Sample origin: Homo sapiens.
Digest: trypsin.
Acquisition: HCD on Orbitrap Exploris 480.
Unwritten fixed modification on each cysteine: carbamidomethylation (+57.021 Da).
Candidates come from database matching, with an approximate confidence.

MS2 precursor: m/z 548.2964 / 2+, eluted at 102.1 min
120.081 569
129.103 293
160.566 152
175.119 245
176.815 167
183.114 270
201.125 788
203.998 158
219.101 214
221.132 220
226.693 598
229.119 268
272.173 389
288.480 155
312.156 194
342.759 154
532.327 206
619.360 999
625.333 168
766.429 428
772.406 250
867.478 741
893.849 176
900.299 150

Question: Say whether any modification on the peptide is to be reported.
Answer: No, there is none to report.

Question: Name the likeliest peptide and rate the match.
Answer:
* EVTFSFIPR | 99%

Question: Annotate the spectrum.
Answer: 619.360 (y5), 201.125 (a2), 867.478 (y7), 120.081 (imm F), 766.429 (y6), 272.173 (y2), 229.119 (b2), 175.119 (y1), 532.327 (y4), 312.156 (b3-18)

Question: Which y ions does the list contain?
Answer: y1, y2, y4, y5, y6 and y7.

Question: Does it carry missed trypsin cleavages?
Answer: No missed sites.

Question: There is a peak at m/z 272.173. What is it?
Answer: At m/z 272.173: y2, corresponding to the last 2 residues (PR), charge 1+.

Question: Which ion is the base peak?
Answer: Peak at m/z 619.360, assigned y5: the last 5 residues (SFIPR), charge 1+.